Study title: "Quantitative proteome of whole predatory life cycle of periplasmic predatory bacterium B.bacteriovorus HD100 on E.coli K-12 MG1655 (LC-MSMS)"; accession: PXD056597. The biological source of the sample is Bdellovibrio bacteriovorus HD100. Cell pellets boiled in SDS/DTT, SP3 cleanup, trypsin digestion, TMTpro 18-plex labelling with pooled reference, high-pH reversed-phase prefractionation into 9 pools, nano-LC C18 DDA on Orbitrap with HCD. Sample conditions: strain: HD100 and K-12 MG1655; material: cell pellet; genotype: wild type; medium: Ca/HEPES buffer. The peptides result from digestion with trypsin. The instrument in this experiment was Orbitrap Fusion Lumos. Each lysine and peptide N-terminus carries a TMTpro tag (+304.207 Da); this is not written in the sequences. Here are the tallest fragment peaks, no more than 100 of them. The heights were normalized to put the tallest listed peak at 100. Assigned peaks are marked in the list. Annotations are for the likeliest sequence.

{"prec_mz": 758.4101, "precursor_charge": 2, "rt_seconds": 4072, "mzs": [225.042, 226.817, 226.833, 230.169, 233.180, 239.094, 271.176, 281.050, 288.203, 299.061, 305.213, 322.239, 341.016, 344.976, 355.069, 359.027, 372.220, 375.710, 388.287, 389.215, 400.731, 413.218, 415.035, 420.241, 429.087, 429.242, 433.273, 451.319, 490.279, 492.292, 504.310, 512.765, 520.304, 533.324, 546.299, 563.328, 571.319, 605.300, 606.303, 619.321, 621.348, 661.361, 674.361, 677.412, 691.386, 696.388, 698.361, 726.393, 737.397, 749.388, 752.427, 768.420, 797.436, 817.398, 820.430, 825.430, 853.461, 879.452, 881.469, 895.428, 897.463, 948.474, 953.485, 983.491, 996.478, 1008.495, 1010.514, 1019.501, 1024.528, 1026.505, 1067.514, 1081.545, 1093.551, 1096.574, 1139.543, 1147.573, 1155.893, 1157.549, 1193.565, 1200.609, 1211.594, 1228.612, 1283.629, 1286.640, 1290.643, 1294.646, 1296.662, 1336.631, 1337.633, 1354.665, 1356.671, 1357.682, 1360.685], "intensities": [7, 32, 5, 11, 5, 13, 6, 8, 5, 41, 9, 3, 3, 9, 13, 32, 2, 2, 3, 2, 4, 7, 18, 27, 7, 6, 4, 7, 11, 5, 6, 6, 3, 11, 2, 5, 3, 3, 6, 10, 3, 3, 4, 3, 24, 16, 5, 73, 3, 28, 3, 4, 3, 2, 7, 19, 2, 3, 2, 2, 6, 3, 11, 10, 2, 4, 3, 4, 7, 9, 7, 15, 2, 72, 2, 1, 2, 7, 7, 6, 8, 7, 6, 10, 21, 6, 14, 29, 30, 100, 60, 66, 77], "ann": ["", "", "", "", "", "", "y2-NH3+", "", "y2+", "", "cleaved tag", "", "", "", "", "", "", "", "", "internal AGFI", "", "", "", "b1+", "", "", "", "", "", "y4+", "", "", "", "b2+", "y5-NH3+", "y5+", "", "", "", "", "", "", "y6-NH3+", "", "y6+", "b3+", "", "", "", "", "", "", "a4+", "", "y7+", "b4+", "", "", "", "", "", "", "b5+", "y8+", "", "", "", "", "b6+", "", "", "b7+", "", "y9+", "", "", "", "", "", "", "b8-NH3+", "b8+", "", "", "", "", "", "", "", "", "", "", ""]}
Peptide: DLYEQAGFIR
Estimated confidence: 99%
Chemical formula: C63[13C]7H107N15[15N]2O20
Backbone bonds with an ion: 8 of 9
From protein: Tetratricopeptide repeat protein (Bd0831, Q6MPL8)
Position in protein: 455-464
Measured neutral mass: 1514.806 Da
Order not shown by the fragments: I9-R10